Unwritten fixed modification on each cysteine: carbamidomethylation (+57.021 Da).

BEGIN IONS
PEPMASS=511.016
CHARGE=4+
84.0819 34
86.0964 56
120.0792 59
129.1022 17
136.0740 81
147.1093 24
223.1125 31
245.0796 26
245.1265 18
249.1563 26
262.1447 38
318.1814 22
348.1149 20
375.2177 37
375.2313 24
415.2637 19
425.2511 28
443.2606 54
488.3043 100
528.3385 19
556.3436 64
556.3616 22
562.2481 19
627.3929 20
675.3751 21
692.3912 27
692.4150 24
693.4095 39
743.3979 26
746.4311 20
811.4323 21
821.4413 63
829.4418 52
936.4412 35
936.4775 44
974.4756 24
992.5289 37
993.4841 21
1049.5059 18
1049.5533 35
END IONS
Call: KLGGSLADSYLDEGFLLDK 0.99
PTMs: none | Formula: C92H145N21O31 | Theoretical neutral mass: 2040.0415 Da | Matched intensity: 67% | Bond coverage: 11 of 18 | Protein match: T-complex protein 1 subunit beta (CCT2, P78371) | Protein's organism: Homo sapiens
Matched peaks: imm. K-NH3 = 84.0819, imm. L/I = 86.0964, imm. F = 120.0792, y1-H2O = 129.1022, imm. Y = 136.0740, y2 = 262.1447, int GFL = 318.1814, y3 = 375.2177, a5 = 415.2637, b5-H2O = 425.2511, b5 = 443.2606, y4 = 488.3043, b6 = 556.3436, b7 = 627.3929, y6-NH3 = 675.3751, y6 = 692.3912, b9-H2O = 811.4323, y7 = 821.4413, b9 = 829.4418, y8 = 936.4775, b10-H2O = 974.4756, y9 = 1049.5533

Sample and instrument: Source species: Homo sapiens. Experimental condition: material: induced pluripotent stem cells; strain: 32R1-P32. Enzyme used for proteolysis: trypsin. The measurements were made on TripleTOF 5600.